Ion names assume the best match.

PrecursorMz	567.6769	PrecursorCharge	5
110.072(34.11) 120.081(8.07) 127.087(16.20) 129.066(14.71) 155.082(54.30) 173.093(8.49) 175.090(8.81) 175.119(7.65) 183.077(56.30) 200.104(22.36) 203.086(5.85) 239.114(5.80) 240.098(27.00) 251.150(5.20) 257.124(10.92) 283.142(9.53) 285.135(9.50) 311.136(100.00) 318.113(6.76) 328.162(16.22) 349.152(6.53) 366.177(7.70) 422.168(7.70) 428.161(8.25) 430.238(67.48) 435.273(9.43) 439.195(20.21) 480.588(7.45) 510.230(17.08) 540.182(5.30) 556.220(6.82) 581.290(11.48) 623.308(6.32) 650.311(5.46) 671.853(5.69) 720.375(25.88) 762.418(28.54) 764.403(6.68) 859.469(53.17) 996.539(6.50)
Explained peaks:
175.119	y1
435.273	y3
762.418	y6
859.469	y7
430.238	y7^2
996.539	y8
671.853	y11^2
720.375	y12^2
480.588	y12^3
183.077	b2-H2O
311.136	b3-H2O
439.195	b4-H2O
510.230	b5-H2O
173.093	a2
175.090	internal AM-CO
200.104	internal AQ
203.086	internal AM
251.150	internal IH
257.124	internal QQ
285.135	internal HF
318.113	internal AMD
328.162	internal AQQ
366.177	internal DIH
110.072	immonium H
120.081	immonium F
Top hit: EAQQAMDIHFHSPAFQHPPTEFIR (0.90)
PTMs: none
Elemental formula: C128H184N36O36S
Theoretical neutral mass: 2833.3395 Da
Error: +3.0 ppm
Explained intensity: 74%
Source protein: Clusterin (CLU, P10909)
Protein's organism: Homo sapiens
Observed mass: 2833.348 Da
Residues the ladder does not order: E1-S12, A14-Q16, P19-E21, F22-I23

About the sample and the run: Taxon: Homo sapiens. Ions fragmented via HCD.